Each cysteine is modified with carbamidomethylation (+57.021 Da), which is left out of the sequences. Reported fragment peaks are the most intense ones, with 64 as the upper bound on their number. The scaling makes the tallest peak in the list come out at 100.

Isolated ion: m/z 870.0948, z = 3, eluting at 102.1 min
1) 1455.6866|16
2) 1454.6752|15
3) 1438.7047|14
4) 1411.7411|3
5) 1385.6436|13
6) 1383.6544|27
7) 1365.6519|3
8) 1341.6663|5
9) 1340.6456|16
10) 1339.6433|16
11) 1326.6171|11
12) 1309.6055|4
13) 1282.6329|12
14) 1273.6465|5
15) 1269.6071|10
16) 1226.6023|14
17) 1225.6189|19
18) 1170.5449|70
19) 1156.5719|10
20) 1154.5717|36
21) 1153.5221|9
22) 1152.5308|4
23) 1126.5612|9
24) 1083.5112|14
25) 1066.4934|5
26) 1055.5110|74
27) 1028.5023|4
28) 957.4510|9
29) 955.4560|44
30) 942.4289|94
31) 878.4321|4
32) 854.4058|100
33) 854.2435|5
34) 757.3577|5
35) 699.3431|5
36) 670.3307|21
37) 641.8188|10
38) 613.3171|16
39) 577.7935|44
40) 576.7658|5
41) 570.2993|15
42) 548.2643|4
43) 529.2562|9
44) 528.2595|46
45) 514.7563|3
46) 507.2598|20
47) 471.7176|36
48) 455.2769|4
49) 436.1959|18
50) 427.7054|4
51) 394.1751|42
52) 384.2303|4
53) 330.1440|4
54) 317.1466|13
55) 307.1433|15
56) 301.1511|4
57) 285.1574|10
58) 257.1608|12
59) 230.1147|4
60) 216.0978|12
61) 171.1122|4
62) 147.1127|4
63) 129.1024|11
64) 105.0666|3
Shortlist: {"RQVADEGDALVAGGVSQTPSYLSCK": 0.99}
Molecular formula: C109H178N32O40S
Organism: Homo sapiens
Fragment ions:
854.41	y7
942.43	b9
1055.51	b10
1170.54	y10
528.26	b10^2
577.79	b11^2
955.46	y8
394.18	y3
1154.57	b11
471.72	b9^2
1383.65	y13
670.33	y5
507.26	y4
1225.62	b12
436.20	b8^2
1455.69	y14 isotope
1339.64	b14
1340.65	b14 isotope
613.32	b12^2
307.14	y2
570.30	b5
1454.68	y14
1226.60	y24^2
1083.51	y9
317.15	int(SQT)
216.10	int(SQ)
1282.63	b13
1326.62	y12
129.10	y1-H2O
285.16	int(VAGG)
641.82	b13^2
1269.61	y11
1153.52	y10-NH3
757.36	y6
1066.49	y9-NH3
576.77	y10-H2O^2
699.34	b6
147.11	y1
455.28	b4
384.23	b3
1152.53	y10-H2O
230.11	int(QT)
171.11	int(VA)
1309.61	y12-NH3
427.71	y7^2
301.15	int(GGVS)
1365.65	y13-H2O

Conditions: The biological material was derived from Homo sapiens. Sample conditions: method: Q Exactive, LC-MS/MS. Fragmented using HCD.